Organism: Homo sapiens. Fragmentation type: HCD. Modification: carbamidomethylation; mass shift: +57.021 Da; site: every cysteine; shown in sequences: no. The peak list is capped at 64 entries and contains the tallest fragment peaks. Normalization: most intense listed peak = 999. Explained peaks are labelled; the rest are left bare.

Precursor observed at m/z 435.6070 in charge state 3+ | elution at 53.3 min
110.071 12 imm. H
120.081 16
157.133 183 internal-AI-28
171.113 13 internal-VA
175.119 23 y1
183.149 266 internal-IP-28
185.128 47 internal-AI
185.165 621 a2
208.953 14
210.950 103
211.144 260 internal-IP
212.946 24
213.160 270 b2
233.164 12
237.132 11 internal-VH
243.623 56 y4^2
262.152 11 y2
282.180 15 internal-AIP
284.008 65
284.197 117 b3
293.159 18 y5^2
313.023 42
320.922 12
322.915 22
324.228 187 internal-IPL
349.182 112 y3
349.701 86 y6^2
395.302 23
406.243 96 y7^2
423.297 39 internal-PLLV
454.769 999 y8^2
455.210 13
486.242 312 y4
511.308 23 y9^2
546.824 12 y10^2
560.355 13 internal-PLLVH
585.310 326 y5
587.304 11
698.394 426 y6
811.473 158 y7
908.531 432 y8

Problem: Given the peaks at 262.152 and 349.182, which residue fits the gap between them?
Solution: The gap equals 87.030 and corresponds to serine (S), which has a residue mass of 87.032.

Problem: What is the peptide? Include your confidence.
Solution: LVAIPLLVHSSR
Probability: 0.99

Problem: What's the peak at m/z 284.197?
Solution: Identity of m/z 284.197: b3 - the first 3 residues (LVA), charge 1+.

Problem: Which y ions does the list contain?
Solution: y1, y2, y3, y4, y5, y6, y7, y8, y9 and y10.

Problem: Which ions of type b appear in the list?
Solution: b2 and b3.

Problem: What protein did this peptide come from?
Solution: Complement C1q-like protein 4 (C1QL4, Q86Z23), residues 6 to 17.